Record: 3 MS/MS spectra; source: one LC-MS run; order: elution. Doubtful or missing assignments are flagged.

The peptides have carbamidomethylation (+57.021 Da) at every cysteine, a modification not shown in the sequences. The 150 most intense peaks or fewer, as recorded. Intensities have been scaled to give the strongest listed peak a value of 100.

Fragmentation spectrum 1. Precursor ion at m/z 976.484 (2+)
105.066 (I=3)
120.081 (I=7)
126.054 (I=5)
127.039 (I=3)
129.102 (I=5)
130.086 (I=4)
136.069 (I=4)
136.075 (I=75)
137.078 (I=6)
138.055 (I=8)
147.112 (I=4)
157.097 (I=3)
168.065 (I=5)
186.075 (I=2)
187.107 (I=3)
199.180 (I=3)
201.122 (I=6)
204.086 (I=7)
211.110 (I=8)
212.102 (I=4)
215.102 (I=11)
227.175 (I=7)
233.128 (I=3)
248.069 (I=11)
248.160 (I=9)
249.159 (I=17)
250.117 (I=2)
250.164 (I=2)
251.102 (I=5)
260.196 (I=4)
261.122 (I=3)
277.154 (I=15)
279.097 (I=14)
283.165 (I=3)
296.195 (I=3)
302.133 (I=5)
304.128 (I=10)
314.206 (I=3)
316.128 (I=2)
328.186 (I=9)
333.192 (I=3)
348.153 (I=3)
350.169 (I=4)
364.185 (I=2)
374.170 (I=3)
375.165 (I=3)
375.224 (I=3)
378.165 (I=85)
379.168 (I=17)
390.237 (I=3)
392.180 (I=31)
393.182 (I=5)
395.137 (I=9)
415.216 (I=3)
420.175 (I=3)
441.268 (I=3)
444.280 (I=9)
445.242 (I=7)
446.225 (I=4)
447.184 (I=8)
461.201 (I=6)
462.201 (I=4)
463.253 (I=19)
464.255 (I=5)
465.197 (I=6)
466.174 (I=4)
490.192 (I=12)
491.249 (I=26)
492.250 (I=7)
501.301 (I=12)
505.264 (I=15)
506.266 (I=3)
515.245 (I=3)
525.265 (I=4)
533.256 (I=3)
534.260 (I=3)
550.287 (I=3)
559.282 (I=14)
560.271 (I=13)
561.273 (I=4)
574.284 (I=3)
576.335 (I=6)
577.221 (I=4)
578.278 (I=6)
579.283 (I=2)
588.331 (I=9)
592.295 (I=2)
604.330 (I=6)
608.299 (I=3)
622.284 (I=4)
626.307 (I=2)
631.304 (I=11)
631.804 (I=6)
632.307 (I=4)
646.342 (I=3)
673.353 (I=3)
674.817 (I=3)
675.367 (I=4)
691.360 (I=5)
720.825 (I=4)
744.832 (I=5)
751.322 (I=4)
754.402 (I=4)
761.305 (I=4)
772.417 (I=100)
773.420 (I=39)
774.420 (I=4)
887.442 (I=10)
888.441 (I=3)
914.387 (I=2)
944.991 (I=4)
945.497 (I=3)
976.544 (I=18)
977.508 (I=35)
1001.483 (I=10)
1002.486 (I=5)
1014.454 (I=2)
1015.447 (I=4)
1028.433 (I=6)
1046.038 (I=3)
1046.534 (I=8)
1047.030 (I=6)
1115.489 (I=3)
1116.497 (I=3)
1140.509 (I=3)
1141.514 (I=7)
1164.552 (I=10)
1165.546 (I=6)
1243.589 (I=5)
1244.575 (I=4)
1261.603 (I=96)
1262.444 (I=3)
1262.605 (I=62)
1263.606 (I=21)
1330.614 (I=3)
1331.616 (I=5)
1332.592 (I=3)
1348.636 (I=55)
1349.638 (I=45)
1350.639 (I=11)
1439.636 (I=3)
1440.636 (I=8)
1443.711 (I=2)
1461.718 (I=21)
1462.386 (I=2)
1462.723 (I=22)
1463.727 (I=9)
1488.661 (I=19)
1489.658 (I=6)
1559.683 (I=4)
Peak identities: y1+ 147.112, y2+ 248.160, y4+ 444.280, y5+ 501.301, y6+ 588.331, y7+ 675.367, y8+ 772.417, y9+ 887.442, y10+ 1001.483, y11+ 1164.552, y12+ 1261.603, y12++ 631.304, y13+ 1348.636, y13++ 674.817, y14+ 1461.718, b2+ 215.102, b3+ 378.165, b4+ 491.249, b5+ 604.330, b6+ 691.360, y1-H2O+ 129.102, y1-NH3+ 130.086, y8-H2O+ 754.402, y12-H2O+ 1243.589, y12-NH3+ 1244.575, y13-H2O+ 1330.614, y13-NH3+ 1331.616, y14-H2O+ 1443.711, b6-H2O+ 673.353, a2+ 187.107, a3+ 350.169, a4+ 463.253, a5+ 576.335, IL-CO internal 199.180, LS internal 201.122, IL internal 227.175, PY-CO internal 233.128, YI-CO internal 249.159, DY-CO internal 251.102, PY internal 261.122, YI internal 277.154, DY internal 279.097, ILS-H2O internal 296.195, ILS internal 314.206, SPY internal 348.153, PYN internal 375.165, YIL internal 390.237, DYI internal 392.180, PYND internal 490.192, DYIL internal 505.264, PSSGPV internal 525.265, Imm-Y 136.075, Imm-Y M+1 137.078, YI-CO internal M+1 250.164, b3+ M+1 379.168, DYI internal M+1 393.182, a4+ M+1 464.255, b4+ M+1 492.250, DYIL internal M+1 506.266, y12++ M+1 631.804, y12++ M+2 632.307, y8+ M+1 773.420, y8+ M+2 774.420, y9+ M+1 888.441, y10+ M+1 1002.486, y11+ M+1 1165.546, y12+ M+1 1262.605, y12+ M+2 1263.606, y13+ M+1 1349.638, y13+ M+2 1350.639, y14+ M+1 1462.723, y14+ M+2 1463.727
Top candidate: VDYILSPYNDPSSGPVTK (moderate, 75%)

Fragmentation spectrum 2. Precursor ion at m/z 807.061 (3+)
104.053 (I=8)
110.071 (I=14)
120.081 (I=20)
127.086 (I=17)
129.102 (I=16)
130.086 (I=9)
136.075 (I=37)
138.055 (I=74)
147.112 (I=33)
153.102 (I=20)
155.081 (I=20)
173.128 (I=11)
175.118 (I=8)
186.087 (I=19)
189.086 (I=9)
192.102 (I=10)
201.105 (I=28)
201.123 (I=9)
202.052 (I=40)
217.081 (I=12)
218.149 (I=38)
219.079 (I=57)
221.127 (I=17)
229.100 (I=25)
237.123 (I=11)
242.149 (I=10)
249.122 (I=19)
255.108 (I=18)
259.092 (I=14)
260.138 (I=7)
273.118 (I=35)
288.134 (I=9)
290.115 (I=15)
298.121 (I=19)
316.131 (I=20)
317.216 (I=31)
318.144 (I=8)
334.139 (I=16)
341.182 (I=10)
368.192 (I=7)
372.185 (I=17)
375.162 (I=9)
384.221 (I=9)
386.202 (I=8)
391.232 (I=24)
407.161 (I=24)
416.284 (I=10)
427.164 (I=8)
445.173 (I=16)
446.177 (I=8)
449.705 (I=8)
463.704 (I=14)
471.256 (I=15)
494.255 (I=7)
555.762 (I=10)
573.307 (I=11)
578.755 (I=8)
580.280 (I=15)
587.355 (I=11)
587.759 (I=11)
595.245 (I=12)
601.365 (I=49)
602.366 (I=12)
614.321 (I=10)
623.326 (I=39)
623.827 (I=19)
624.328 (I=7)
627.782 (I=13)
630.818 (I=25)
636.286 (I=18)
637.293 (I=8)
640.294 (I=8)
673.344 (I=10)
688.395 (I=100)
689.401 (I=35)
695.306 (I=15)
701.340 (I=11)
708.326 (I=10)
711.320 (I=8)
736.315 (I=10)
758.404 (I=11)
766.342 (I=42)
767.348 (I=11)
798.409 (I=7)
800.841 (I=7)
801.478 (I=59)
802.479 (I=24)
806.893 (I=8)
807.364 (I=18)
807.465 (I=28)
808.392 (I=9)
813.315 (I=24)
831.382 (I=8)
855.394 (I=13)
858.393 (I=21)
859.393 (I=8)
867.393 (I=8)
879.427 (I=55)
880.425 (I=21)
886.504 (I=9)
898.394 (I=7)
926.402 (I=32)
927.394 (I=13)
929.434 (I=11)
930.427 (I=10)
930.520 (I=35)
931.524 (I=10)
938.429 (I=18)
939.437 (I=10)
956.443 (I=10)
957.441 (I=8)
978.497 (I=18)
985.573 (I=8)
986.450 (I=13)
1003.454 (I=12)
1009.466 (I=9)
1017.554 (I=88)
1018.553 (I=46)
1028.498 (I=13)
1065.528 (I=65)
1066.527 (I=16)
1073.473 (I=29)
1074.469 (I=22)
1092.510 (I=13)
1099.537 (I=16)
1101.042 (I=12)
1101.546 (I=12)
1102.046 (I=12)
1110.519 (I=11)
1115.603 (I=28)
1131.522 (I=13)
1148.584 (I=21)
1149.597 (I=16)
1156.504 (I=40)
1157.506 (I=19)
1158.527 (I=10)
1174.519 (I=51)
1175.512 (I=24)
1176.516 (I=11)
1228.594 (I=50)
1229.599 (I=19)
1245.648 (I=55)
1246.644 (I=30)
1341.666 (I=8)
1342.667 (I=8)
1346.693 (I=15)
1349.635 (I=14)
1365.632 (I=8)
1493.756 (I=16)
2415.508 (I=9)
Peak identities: none made
Top candidate: not identified

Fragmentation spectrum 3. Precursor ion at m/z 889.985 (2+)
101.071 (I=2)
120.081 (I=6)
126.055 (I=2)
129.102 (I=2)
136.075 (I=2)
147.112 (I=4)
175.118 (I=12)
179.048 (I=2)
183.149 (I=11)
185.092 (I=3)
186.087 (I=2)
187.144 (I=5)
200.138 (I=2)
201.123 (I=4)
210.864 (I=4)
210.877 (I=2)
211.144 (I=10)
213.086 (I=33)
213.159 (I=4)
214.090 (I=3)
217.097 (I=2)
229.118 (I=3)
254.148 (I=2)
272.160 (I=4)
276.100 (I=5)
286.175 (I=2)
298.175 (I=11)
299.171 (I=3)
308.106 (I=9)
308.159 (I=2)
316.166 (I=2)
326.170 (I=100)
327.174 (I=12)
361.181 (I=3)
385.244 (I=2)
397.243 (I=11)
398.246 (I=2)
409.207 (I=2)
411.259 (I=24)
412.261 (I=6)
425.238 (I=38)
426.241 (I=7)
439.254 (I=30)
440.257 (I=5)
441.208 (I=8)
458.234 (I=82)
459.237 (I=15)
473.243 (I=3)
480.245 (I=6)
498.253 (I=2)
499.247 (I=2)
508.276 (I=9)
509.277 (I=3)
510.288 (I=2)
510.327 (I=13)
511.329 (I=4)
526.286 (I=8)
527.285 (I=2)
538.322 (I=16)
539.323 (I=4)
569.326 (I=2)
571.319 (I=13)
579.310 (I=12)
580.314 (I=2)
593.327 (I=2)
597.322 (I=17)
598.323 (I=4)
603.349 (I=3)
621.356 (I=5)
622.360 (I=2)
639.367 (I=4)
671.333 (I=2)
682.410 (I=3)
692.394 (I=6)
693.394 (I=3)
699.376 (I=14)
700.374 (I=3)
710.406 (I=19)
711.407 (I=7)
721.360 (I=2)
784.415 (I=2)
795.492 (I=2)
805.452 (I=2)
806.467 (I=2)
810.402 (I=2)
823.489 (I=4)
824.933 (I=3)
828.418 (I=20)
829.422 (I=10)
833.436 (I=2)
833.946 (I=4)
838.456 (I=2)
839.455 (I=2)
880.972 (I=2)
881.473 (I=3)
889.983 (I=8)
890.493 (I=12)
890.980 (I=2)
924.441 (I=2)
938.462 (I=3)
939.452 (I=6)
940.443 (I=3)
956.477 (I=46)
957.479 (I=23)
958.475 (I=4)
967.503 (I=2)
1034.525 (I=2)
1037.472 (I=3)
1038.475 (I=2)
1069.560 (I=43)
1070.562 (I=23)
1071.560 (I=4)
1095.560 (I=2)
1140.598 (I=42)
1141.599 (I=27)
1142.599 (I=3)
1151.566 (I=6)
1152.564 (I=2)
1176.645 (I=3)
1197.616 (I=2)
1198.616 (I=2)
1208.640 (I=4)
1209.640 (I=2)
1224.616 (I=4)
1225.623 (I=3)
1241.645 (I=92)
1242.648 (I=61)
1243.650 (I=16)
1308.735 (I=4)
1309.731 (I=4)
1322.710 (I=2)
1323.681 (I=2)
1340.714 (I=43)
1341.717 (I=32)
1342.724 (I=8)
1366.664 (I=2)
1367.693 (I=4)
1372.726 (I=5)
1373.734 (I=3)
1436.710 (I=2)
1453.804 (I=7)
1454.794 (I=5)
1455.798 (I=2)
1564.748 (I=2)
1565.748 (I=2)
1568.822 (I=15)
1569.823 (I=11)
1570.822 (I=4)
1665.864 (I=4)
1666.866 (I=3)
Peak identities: none made
Top candidate: no peptide assigned

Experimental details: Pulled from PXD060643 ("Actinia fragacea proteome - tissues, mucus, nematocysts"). Biological source: Actinia fragacea. Digest: trypsin. Instrument of acquisition: Q Exactive HF.